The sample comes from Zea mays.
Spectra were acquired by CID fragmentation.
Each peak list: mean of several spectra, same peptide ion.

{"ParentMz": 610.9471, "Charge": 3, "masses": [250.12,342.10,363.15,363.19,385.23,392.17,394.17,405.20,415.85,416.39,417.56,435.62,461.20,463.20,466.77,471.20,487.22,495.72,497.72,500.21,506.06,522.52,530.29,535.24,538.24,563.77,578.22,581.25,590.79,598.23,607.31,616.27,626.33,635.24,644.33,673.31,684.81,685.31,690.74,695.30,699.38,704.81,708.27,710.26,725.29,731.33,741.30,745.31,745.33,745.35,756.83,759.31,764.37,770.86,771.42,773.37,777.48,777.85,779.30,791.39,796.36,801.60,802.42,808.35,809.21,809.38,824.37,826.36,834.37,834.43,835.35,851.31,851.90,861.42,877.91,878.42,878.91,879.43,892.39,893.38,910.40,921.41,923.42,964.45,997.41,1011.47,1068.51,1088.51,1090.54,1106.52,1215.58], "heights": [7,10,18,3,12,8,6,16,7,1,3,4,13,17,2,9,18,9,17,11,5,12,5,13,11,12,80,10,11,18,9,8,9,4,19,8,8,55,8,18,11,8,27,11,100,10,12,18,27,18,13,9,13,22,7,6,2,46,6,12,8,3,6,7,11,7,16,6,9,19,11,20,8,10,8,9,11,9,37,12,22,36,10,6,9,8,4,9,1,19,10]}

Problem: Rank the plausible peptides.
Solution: EFWGDKFPVFDAC(cam)GR (0.99)

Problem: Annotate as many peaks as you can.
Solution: y6++ 363.15, y3+ 392.17, y8++ 461.20, b3+ 463.20, int. WGDK 487.22, b8-NH3++ 495.72, y5+ 578.22, b5+ 635.24, b11++ 684.81, y6-NH3+ 708.27, y6+ 725.29, b6-H2O+ 745.33, y13++ 777.85, y7+ 824.37, b7-H2O+ 892.39, b7-NH3+ 893.38, b7+ 910.40, y8+ 921.41, y9+ 1068.51, b9-H2O+ 1088.51, b9+ 1106.52

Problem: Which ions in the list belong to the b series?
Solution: b3, b5, b7, b9 and b11.

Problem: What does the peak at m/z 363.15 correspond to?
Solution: m/z 363.15 is identified as y6++, representing the last 6 residues (FDACGR), charge 2+.